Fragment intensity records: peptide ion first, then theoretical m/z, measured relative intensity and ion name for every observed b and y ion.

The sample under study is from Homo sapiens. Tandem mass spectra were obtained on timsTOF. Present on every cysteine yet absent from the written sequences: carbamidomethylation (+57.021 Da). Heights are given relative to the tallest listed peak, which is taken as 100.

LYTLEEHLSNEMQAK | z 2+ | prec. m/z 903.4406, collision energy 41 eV
378.2024 62 b3+
477.2490 100 y4+
720.3345 28 y6+
749.3716 82 b6+
807.3665 88 y7+
886.4305 49 b7+
920.4506 79 y8+
999.5146 47 b8+
1315.5947 47 y11+
1588.7312 58 b13+

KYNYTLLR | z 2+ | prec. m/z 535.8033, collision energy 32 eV
288.2030 20 y2+
292.1656 59 b2+
401.2871 66 y3+
406.2085 67 b3+
569.2719 33 b4+
665.3981 76 y5+
779.4410 66 y6+
896.4876 82 b7+
942.5043 100 y7+

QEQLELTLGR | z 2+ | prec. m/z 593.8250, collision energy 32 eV
258.1085 19 b2+
345.2245 32 y3+
386.1670 46 b3+
446.2722 52 y4+
499.2511 11 b4+
559.3562 62 y5+
628.2937 28 b5+
688.3988 100 y6+
741.3777 13 b6+
801.4829 63 y7+
842.4254 41 b7+
929.5414 41 y8+
1012.5309 28 b9+
1058.5841 27 y9+

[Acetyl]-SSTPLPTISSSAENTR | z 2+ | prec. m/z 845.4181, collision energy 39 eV
318.1296 63 b3+
528.2664 80 b5+
590.2892 68 y5+
726.3668 27 b7+
764.3533 29 y7+
839.4509 30 b8+
851.3854 35 y8+
964.4694 100 y9+
1065.5171 31 y10+
1162.5698 26 y11+

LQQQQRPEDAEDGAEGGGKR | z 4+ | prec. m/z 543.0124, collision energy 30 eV
237.6428 29 y5++
242.1499 25 b2+
302.1641 36 y6++
337.6826 63 y7++
360.2354 44 y3+
366.1934 86 y8++
370.2085 22 b3+
417.2568 49 y4+
423.7068 54 y9++
474.2783 100 y5+
488.2281 33 y10++
498.2671 25 b4+
523.7467 38 y11++
562.2782 24 b9++
581.2602 49 y12++
603.3209 52 y6+
674.3580 16 y7+
694.3079 50 y14++
719.8315 34 b12++
731.3795 16 y8+
772.3584 44 y15++
836.3877 27 y16++
846.4064 16 y9+
848.3821 30 b15++
900.4170 35 y17++
975.4490 14 y10+
1046.4861 21 y11+
1123.5491 23 b9+
1387.6084 11 y14+

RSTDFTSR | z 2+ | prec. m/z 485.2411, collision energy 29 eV
345.1881 24 b3+
363.1987 21 y3+
460.2150 68 b4+
510.2671 100 y4+
607.2834 36 b5+
625.2940 15 y5+
708.3311 21 b6+
726.3417 17 y6+
795.3632 22 b7+
813.3737 24 y7+

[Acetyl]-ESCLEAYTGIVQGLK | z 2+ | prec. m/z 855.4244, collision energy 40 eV
260.1969 22 y2+
317.2183 38 y3+
419.1231 65 b3+
445.2769 18 y4+
532.2072 100 b4+
544.3453 36 y5+
657.4294 22 y6+
661.2498 25 b5+
714.4509 35 y7+
732.2869 29 b6+
815.4985 29 y8+
895.3502 23 b7+
978.5619 39 y9+
996.3979 33 b8+
1049.5990 34 y10+
1053.4193 20 b9+
1178.6416 57 y11+
1291.7256 20 y12+

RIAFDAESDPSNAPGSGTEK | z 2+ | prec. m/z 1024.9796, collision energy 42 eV
434.2245 80 y4+
521.2566 100 y5+
803.4046 93 b7+
1005.4636 65 b9+
1044.4956 64 y11+
1303.5913 37 b12+

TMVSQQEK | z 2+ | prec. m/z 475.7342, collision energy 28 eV
276.1554 100 y2+
404.2140 38 y3+
419.1959 40 b4+
532.2726 32 y4+
547.2545 41 b5+
619.3046 89 y5+
718.3730 42 y6+
849.4135 47 y7+

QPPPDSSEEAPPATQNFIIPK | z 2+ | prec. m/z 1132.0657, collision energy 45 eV
244.1656 78 y2+
357.2496 100 y3+
731.4450 93 y6+
859.5036 86 y7+
960.5513 58 y8+
967.4003 79 b9+
1031.5884 43 y9+
1038.4375 93 b10+
1128.6411 43 y10+
1135.4902 31 b11+
1225.6940 47 y11+
1296.7311 40 y12+
1425.7737 36 y13+

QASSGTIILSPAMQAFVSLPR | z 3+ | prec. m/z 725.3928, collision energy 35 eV
272.1717 46 y2+
287.1350 35 b3+
385.2558 34 y3+
472.2878 31 y4+
524.7841 47 y9++
532.2361 31 b6+
560.3026 63 y10++
571.3562 87 y5+
608.8290 100 y11++
645.3203 41 b7+
652.3450 43 y12++
708.8870 40 y13++
718.4246 71 y6+
758.4043 43 b8+
789.4617 59 y7+
871.4883 48 b9+
872.4949 15 y16++
917.5203 65 y8+
958.5204 21 b10+
1048.5608 20 y9+
1119.5979 17 y10+
1126.6102 26 b12+
1216.6506 35 y11+
1257.6508 15 b13+
1303.6827 24 y12+